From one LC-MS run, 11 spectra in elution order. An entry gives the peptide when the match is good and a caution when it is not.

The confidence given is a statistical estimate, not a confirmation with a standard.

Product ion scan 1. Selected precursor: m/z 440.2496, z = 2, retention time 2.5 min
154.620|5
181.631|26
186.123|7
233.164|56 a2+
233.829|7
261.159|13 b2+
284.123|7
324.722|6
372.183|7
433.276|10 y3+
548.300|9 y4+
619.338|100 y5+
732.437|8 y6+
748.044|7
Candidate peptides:
1. FIADK[Carbamidomethyl]TK: 0.65
2. FIADKTK[Carbamidomethyl]: 0.10
3. something else: 0.25

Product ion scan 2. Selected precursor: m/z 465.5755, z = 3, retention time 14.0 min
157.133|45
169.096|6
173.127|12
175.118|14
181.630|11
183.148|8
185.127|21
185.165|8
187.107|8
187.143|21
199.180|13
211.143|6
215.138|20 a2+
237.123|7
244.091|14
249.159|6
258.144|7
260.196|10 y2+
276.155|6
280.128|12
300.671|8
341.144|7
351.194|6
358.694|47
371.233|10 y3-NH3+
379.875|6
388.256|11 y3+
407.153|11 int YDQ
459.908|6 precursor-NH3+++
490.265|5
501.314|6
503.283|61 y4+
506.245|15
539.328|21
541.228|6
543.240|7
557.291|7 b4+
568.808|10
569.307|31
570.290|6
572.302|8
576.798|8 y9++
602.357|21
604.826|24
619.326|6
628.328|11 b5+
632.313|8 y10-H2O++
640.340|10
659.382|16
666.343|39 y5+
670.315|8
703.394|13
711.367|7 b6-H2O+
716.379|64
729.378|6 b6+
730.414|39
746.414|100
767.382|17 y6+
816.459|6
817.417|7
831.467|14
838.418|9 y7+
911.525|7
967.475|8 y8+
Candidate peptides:
1. LEK[Carbamidomethyl]EATYDQIK: 0.75
2. something else: 0.25

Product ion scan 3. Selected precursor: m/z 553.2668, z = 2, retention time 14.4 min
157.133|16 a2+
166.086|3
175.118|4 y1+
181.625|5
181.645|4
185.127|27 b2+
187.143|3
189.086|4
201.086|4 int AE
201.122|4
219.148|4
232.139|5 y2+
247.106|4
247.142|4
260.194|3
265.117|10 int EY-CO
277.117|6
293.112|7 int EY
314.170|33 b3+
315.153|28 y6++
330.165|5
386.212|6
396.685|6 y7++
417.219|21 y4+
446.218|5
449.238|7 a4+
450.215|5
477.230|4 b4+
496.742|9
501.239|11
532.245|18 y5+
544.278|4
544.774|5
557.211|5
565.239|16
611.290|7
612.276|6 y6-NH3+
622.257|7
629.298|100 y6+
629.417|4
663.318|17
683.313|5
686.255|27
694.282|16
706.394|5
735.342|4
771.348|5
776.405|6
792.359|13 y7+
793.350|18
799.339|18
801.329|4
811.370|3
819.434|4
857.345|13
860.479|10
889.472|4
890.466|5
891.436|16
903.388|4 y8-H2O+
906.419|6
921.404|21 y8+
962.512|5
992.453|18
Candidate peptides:
1. IAEYPN[Deamidated]GQGR: 0.99

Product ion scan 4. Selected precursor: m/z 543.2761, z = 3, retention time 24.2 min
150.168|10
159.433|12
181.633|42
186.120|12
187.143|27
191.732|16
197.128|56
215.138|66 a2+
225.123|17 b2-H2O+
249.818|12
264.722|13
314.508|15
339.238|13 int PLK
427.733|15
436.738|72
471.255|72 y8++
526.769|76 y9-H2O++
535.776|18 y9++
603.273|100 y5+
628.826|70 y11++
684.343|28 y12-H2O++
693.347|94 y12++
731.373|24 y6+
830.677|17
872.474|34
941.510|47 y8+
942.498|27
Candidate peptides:
1. EIESVEPLKPESDR: 0.90

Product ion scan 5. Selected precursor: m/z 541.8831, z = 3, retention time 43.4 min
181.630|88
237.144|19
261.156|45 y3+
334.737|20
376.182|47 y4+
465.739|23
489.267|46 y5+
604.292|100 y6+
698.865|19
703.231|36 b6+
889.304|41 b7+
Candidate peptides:
1. DDGHYDWMDLN[Deamidated]GGK: 0.90

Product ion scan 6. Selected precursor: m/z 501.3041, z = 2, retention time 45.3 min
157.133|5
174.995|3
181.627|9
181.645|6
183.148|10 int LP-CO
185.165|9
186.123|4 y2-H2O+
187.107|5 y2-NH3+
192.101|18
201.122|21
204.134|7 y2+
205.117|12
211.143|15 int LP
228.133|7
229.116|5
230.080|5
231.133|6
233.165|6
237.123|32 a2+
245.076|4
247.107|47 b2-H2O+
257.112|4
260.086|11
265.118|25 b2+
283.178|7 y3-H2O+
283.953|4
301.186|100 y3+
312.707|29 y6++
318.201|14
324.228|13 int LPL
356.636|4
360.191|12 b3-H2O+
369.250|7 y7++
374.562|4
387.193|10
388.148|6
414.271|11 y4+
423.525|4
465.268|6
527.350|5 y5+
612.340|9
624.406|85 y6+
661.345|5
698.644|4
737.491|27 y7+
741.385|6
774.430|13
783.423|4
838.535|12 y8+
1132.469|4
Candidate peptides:
1. YTLPLLPGK: 0.99

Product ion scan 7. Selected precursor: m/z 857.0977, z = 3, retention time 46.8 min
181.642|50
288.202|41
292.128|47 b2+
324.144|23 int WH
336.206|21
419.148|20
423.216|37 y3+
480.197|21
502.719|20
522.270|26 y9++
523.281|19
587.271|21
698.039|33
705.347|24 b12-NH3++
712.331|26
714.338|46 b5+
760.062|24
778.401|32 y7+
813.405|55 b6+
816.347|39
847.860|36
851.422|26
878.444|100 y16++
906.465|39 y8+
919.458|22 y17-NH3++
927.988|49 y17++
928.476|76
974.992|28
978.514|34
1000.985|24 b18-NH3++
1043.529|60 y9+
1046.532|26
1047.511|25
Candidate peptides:
1. YQWHVVPGSQMLVHQGVAQFEK picked at isotope +1: 0.90

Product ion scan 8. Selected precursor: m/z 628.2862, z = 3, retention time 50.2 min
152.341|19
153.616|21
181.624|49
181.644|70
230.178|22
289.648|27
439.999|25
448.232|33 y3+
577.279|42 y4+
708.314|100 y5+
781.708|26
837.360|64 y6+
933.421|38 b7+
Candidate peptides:
1. LEDHFYQLEMELC[Carbamidomethyl]R: 0.90

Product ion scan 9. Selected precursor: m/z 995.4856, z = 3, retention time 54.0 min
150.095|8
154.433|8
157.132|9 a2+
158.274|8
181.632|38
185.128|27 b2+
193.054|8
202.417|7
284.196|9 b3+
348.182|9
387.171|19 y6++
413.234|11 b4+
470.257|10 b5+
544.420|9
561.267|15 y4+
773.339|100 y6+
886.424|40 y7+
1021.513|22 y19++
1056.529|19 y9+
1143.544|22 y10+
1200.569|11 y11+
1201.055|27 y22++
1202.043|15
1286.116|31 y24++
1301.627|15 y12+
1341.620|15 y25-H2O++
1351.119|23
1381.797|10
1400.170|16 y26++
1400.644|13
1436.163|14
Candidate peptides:
1. IAVEGLDEN[Deamidated]GRLIEGDTGSGIIPDEQER picked at isotope +1: 0.90

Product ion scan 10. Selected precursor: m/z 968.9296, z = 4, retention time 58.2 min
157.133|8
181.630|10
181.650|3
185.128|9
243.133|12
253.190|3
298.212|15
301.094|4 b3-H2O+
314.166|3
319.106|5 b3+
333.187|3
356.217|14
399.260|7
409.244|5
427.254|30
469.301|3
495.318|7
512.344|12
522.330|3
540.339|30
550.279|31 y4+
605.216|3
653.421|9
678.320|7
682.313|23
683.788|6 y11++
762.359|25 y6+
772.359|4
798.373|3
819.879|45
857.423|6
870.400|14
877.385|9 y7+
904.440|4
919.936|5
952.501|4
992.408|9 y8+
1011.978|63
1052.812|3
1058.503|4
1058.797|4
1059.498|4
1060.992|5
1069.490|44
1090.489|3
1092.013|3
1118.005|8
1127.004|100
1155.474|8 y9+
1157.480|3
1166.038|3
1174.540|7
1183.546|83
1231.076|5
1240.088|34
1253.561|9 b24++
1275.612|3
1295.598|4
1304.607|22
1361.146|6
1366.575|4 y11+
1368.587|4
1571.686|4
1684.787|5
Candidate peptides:
1. ASC[Carbamidomethyl]AFYPHGLGHMLGLDVHDVGGNPNYDDPDPMFR picked at isotope +1: 0.60
2. something else: 0.40

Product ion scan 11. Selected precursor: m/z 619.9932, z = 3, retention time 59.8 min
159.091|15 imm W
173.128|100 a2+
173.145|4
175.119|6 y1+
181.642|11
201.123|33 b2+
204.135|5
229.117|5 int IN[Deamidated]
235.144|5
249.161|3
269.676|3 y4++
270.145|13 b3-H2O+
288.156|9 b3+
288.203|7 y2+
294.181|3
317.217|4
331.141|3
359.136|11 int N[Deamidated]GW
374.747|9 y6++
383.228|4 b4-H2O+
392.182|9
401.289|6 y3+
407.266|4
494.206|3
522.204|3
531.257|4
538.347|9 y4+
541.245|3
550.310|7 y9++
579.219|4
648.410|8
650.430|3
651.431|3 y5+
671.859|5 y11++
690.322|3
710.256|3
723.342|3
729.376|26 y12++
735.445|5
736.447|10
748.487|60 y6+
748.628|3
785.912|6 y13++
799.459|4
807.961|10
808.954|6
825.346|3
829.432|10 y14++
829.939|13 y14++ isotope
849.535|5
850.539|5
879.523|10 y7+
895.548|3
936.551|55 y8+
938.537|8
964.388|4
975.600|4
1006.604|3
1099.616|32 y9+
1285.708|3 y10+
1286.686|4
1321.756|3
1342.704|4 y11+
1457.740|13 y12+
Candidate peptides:
1. TVSIN[Deamidated]GWYGMPIHLLR: 0.99

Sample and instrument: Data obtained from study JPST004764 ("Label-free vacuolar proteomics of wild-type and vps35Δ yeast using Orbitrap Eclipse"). The sample under study is from Saccharomyces cerevisiae. Vacuole isolation from stationary-phase cells; digestion with the Preomics iST kit; label-free DDA on an Orbitrap Eclipse with FAIMS (-45/-65 V); Proteome Discoverer search against UniProt yeast, 1% FDR. Digested with trypsin. The fragmentation method was HCD, and the measurements were made on Orbitrap Eclipse.